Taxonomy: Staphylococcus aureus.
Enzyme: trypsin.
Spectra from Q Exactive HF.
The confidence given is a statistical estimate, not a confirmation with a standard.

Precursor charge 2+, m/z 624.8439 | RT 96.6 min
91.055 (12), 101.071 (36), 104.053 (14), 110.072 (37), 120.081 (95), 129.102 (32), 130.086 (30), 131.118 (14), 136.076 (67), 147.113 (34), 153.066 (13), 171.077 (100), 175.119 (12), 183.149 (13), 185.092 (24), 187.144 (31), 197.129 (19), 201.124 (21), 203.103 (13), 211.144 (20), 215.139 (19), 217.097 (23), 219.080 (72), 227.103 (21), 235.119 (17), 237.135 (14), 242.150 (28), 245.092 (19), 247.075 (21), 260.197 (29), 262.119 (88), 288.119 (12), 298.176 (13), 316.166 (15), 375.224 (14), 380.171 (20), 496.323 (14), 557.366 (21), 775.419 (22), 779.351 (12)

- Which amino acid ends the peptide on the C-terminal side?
  Lysine (K).

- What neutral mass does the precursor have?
  Result 1247.673 Da; calc: (m/z − 1.00728) × 2.

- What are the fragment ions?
  imm F (120.08), y1-H2O (129.10), y1-NH3 (130.09), y1 (147.11), b2-NH3 (245.09), y2 (260.20), b2 (262.12), int(GET) (288.12), y3 (375.22), y7 (775.42)

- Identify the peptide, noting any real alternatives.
  FNVLGETIDLK (99%)